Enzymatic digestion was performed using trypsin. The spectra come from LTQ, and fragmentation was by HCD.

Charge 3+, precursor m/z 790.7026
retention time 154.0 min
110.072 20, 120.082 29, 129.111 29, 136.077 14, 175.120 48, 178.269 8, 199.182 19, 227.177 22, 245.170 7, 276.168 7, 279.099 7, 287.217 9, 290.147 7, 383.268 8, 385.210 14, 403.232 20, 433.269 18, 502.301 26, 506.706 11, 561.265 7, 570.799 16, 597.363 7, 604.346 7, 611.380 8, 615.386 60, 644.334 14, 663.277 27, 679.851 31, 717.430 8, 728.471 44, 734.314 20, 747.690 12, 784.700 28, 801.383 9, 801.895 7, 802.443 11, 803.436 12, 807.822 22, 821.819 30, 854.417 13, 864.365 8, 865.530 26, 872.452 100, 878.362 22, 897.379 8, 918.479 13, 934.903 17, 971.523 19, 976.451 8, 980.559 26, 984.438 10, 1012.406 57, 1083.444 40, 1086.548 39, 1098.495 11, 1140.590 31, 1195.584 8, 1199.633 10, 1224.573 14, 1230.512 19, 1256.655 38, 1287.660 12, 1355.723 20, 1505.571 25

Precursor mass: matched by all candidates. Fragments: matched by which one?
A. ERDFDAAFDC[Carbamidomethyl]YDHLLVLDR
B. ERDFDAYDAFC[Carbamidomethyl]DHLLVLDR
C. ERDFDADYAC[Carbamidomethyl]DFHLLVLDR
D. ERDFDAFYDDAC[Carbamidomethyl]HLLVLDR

Answer: B
The matched b and y ions number 18 for A, 28 for B, 23 for C and 17 for D.

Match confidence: 99%
Assignments: imm(H) 110.072, imm(F) 120.082, imm(Y) 136.077, y1 175.120, YD internal 279.099, y2 290.147, y3 403.232, y7^2 433.269, y4 502.301, b8^2 506.706, y9^2 570.799, y5 615.386, y10^2 644.334, b5 663.277, y11^2 679.851, y6 728.471, b6 734.314, y18^3 747.690, p-H2O^3 784.700, b13^2 821.819, y14^2 854.417, y7 865.530, b14^2 878.362, b7 897.379, b15^2 934.903, y16-H2O^2 976.451, y8 980.559, b16^2 984.438, b8 1012.406, b9 1083.444, b18^2 1098.495, y9 1140.590, b10 1230.512, y10 1287.660, b12 1505.571
Probable co-eluting peptide: LIVGLDVPTIGEAER (2+, m/z 791.45): b2 227.177, b4 383.268, y5 561.265, b6 611.380, y8 872.452, y9 971.523, y10 1086.548, y11 1199.633, y12 1256.655, y13 1355.723